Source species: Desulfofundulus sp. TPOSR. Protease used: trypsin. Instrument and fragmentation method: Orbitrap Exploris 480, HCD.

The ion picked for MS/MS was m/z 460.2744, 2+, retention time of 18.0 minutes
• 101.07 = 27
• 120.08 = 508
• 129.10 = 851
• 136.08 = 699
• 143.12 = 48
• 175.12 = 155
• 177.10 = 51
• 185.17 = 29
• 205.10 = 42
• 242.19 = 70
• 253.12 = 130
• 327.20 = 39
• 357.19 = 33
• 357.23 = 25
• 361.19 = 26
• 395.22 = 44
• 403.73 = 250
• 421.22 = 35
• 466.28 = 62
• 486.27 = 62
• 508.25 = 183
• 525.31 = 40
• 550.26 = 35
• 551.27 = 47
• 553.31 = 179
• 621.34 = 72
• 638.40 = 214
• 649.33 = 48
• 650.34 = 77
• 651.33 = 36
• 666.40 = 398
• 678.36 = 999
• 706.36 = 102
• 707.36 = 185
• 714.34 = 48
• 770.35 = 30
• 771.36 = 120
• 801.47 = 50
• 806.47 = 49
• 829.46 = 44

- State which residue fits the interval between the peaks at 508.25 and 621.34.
  The match is leucine or isoleucine (L/I): gap 113.09, residue mass 113.08.

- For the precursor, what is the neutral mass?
  918.534 Da [(m/z − 1.00728) × 2].

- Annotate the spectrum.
  - 120.08: Imm-F
- 175.12: y1
- 242.19: b2
- 361.19: y3
- 395.22: y7-NH3^2
- 403.73: y7^2
- 508.25: y4
- 621.34: y5
- 678.36: y6

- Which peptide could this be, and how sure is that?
  LKGIFADR (almost certain, 99%)

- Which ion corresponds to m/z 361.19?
  That peak, m/z 361.19, is y3: the last 3 residues (ADR), charge 1+.